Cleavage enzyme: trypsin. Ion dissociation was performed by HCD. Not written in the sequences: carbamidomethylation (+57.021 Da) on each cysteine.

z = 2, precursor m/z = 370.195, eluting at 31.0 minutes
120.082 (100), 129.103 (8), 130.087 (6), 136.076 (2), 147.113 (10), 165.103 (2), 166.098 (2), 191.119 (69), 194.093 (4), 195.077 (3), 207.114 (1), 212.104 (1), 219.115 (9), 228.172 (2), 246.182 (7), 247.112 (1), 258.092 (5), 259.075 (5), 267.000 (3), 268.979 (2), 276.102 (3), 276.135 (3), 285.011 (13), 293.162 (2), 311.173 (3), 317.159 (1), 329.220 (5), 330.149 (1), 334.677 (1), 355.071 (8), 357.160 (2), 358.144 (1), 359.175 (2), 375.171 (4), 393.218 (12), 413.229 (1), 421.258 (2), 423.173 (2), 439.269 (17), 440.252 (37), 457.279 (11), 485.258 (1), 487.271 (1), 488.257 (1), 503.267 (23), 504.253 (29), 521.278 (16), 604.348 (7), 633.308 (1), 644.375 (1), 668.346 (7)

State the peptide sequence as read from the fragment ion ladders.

In neutral form, the 2+ precursor at m/z 370.195 has a mass of 738.375 Da.

The y series is read from the C-terminus and starts from water plus a proton (19.018):
y1 147.113: +128.095 = K
y2 246.182: +99.069 = V
y3 393.218: +147.036 = M(+15.99)
y4 521.278: +128.060 = Q
y5 668.346: +147.068 = F
Difference between MH+ and the last y ion: 71.04 = A

The matching sequence is AFQM(+15.99)VK, which has a calculated mass of 738.373 Da.

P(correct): 0.99
Fragment annotation:
147.113: y1+
246.182: y2+
393.218: y3+
521.278: y4+
668.346: y5+
334.677: y5++
219.115: b2+
129.103: y1-H2O+
130.087: y1-NH3+
228.172: y2-H2O+
329.220: y3-CH4SO+
457.279: y4-CH4SO+
503.267: y4-H2O+
504.253: y4-NH3+
604.348: y5-CH4SO+
330.149: b3-NH3+
191.119: a2+
247.112: int M(+15.99)V
276.102: int QM(+15.99)
276.135: int FQ
375.171: int QM(+15.99)V
423.173: int FQM(+15.99)
120.082: imm(F)